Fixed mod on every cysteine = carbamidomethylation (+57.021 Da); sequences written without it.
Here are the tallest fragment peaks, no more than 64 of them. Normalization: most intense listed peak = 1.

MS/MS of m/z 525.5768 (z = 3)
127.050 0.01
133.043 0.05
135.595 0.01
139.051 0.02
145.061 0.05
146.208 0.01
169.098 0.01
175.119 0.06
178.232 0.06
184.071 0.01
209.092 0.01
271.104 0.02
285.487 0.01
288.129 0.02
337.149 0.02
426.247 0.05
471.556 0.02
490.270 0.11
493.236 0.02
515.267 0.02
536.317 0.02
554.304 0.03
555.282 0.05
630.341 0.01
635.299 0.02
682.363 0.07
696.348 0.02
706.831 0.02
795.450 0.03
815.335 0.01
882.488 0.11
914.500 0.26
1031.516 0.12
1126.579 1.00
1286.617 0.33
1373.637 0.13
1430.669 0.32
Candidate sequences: {"GSGSCPDCNVPLRR": "very high"}
Calculated monoisotopic mass: 1573.7089 Da
Bonds covered: 7 of 13
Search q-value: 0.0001
Peak annotations: y9+ at 1126.579, y10+ at 1286.617, y12+ at 1430.669, y7+ at 914.500, y11+ at 1373.637, y1+ at 175.119, b2+ at 145.061, imm C(cam) at 133.043, y9-NH3++ at 555.282, y10-NH3++ at 635.299, y8++ at 515.267, b4-H2O+ at 271.104, y12-H2O++ at 706.831, b3-H2O+ at 184.071, b2-H2O+ at 127.050

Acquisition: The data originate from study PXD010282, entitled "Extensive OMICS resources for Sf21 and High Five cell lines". Organisms in this study: Spodoptera frugiperda and Trichoplusia ni. Experimental condition: strain: High Five; material: cells; extract: tryptic peptides, high pH reversed-phase prefractionated; method: MaxQuant Andromeda peak list, HCD FTMS. Proteins were proteolysed with trypsin. These are deconvoluted peaks, so an ion of higher charge, the precursor included, can appear at its 1+ m/z.